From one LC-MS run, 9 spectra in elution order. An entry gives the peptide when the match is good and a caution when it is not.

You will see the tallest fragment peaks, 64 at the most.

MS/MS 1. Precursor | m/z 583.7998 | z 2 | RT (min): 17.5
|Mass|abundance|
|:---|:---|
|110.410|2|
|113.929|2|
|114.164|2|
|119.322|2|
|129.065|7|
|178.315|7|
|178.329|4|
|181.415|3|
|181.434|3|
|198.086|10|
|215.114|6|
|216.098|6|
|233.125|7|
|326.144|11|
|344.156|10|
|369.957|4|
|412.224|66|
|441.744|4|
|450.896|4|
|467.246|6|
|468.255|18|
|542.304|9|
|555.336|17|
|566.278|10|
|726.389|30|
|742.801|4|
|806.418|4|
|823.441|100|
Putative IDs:
1. AGSQPPSPAQAR, probability 90%
Fragment annotation: y5 542.304; y7 726.389; y8 823.441; y8 2+ 412.224; b2 129.065; b3 216.098; b4 344.156; y8-NH3 806.418; y9-H2O 2+ 467.246; b3-H2O 198.086; b4-H2O 326.144

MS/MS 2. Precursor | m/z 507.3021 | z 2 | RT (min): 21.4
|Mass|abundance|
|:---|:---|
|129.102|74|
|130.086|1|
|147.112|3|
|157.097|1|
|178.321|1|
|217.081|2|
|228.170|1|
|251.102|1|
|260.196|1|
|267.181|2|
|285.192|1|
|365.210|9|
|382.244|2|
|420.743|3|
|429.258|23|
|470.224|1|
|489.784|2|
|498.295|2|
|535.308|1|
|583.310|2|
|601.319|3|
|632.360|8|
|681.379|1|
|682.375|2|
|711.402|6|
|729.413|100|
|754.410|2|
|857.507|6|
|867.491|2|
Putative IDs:
1. GVKPPSSTLK, probability 99%
Fragment annotation: y1 147.112; y2 260.196; y5 535.308; y6 632.360; y7 729.413; y7 2+ 365.210; y8 857.507; y8 2+ 429.258; b2 157.097; b3 285.192; b4 382.244; b8 754.410; b9 867.491; y1-NH3 130.086; y7-H2O 711.402; y8-NH3 2+ 420.743; b3-H2O 267.181; a2 129.102; p-H2O 2+ 498.295; internal-VK 228.170; internal-PPSST 470.224; internal-PPSSTL 583.310

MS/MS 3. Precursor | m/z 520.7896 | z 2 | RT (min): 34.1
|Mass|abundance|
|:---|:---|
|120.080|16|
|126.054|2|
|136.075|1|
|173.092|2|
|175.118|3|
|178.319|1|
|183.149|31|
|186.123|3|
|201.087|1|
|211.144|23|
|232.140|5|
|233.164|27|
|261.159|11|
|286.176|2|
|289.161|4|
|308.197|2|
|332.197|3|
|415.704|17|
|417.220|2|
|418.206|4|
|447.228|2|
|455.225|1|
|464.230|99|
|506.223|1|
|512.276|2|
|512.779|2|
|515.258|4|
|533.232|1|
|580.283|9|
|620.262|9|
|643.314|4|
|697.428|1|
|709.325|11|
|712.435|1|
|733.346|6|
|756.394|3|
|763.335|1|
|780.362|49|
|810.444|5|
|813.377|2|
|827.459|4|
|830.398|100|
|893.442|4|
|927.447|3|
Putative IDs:
1. NVDAGIVQPK, probability 60%
Fragment annotation: y7 712.435; y8 827.459; y8-NH3 810.444; a2 186.123; p-NH3 2+ 512.276; p-NH3 2+ isotope 512.779
Probably mixed in: FLAEYNQR, 2+, precursor 520.76. Ions: y1 175.118; b2 261.159; b3 332.197; y3 417.220; y4 580.283; y5 709.325; y6 780.362; y7 893.442

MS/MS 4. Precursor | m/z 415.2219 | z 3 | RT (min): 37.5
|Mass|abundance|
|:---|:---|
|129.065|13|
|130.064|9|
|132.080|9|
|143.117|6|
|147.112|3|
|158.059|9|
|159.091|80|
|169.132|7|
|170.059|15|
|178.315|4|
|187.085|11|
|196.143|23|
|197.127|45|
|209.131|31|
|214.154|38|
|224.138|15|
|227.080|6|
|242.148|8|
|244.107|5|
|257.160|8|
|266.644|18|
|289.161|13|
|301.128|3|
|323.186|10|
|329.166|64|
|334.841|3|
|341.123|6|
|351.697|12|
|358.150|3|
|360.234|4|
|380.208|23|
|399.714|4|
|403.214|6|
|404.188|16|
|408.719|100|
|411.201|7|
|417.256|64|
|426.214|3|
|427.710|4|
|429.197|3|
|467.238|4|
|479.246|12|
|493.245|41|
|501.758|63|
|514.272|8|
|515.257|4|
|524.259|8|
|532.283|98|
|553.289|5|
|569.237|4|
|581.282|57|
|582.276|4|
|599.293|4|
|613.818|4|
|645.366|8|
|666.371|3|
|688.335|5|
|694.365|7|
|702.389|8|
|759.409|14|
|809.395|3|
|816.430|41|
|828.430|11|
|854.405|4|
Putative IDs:
1. QIWGGGLDGGRK, probability 99%
Fragment annotation: y1 147.112; y3 360.234; y4 417.256; y4 2+ 209.131; y5 532.283; y5 2+ 266.644; y6 645.366; y6 2+ 323.186; y7 702.389; y7 2+ 351.697; y8 759.409; y8 2+ 380.208; y9 816.430; y9 2+ 408.719; y10 2+ 501.758; y10 3+ 334.841; b2 242.148; b6 599.293; y5-H2O 514.272; y5-NH3 515.257; y9-H2O 2+ 399.714; y10-NH3 2+ 493.245; b2-H2O 224.138; b3-NH3 411.201; b4-H2O 467.238; b5-H2O 524.259; b6-H2O 581.282; b7-H2O 694.365; b8-H2O 809.395; a2 214.154; internal-WG 244.107; internal-WGG 301.128; internal-WGGG 358.150; immonium W 159.091

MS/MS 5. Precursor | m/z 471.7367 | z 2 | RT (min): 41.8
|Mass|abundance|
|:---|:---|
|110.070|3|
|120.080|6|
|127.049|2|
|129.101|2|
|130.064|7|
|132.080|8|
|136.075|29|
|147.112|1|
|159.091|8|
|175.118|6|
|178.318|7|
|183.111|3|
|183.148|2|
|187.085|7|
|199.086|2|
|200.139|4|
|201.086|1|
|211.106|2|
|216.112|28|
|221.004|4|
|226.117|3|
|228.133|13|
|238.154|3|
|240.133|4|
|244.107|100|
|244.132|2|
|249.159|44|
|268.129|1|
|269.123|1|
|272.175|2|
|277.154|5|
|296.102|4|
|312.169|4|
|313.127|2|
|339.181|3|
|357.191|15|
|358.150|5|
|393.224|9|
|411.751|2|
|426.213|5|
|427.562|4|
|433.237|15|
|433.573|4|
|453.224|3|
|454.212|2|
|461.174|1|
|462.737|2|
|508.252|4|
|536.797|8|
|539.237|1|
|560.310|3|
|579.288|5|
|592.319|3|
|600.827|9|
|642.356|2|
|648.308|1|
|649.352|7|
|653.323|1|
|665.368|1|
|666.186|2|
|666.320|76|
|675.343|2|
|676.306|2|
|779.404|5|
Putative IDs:
1. YISADAFR, probability 99%
Fragment annotation: y1 175.118; y3 393.224; y4 508.252; y5 579.288; y6 666.320; y7 779.404; b2 277.154; y6-H2O 648.308; a2 249.159; immonium F 120.080; immonium Y 136.075

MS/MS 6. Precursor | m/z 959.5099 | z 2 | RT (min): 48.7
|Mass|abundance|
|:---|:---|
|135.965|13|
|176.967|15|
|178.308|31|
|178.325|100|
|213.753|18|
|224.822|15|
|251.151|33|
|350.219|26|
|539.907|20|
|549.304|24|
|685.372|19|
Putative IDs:
1. LHVVEIDHQANLPAYAK, probability 60%
Fragment annotation: y5 549.304; b2 251.151; b3 350.219; b12 2+ 685.372

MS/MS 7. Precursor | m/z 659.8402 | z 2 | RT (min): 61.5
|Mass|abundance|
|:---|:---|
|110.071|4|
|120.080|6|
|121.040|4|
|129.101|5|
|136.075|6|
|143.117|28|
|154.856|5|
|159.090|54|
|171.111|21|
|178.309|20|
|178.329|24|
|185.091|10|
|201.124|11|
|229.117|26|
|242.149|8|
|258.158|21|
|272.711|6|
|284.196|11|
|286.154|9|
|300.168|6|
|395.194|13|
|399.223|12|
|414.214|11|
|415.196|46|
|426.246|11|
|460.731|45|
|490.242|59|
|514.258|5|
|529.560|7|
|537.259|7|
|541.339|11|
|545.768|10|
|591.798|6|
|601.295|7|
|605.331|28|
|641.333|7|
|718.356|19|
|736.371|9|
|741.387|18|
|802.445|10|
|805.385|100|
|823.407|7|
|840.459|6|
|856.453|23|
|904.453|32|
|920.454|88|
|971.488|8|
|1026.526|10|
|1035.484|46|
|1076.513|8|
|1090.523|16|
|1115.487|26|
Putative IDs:
1. GLIDPSMPITM[Oxidation]K, probability 99%
Fragment annotation: y3 395.194; y5 605.331; y6 736.371; y7 823.407; y8 920.454; y8 2+ 460.731; y9 1035.484; b2 171.111; b3 284.196; b4 399.223; y1-H2O 129.101; y6-H2O 718.356; y7-H2O 805.385; y8-CH4SO 856.453; y9-CH4SO 971.488; a2 143.117; internal-PS 185.091
Probably mixed in: VEWVSIDPAM[Oxidation]R, 2+, precursor 659.83. Ions: b2 229.117; b3 415.196; y4 490.242; b5 601.295; y8 904.453

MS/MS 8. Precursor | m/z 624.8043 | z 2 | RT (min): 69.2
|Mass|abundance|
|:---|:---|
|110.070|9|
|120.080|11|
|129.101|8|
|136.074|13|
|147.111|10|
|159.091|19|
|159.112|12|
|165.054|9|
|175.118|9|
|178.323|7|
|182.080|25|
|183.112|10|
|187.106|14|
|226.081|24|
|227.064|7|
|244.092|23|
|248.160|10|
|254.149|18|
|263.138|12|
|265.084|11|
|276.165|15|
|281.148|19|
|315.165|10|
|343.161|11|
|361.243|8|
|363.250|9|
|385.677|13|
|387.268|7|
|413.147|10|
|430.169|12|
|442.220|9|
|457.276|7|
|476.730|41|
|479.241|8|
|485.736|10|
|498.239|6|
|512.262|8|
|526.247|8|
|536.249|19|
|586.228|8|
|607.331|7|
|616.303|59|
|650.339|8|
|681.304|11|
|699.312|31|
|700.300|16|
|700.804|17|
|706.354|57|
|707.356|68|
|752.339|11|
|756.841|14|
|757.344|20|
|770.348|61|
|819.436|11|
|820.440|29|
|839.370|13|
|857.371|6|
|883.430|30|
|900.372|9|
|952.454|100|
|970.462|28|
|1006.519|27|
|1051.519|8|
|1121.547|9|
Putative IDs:
1. QDWIGIMETR, probability 99%
Fragment annotation: y1 175.118; y2 276.165; y4 536.249; y6 706.354; y7 819.436; b2 244.092; b3 430.169; b2-H2O 226.081; b2-NH3 227.064; b3-NH3 413.147; immonium W 159.091

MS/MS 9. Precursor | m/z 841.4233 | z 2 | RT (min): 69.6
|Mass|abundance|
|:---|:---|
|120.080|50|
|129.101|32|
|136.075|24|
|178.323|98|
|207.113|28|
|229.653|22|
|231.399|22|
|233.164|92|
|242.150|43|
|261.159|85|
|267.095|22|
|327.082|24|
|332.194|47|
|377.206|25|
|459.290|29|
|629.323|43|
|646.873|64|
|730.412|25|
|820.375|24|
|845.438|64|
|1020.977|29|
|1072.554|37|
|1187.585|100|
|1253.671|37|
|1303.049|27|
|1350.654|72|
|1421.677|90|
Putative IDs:
1. IFAYDNLDEAAAAAVK, probability 90%
Fragment annotation: y5 459.290; y8 730.412; y9 845.438; y11 1072.554; y12 1187.585; y13 1350.654; y14 1421.677; b2 261.159; b3 332.194; y1-H2O 129.101; b7-NH3 820.375; a2 233.164; internal-AAV 242.150; immonium F 120.080; immonium Y 136.075

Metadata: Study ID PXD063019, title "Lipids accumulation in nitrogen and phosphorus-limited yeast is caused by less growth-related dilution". The study's record names Yarrowia lipolytica and Rhodotorula toruloides. Sample conditions: strain: IFO0880; material: cells; method: label-free data-dependent acquisition, Orbitrap Fusion Lumos. The sample was digested using trypsin. Spectra were acquired by HCD fragmentation.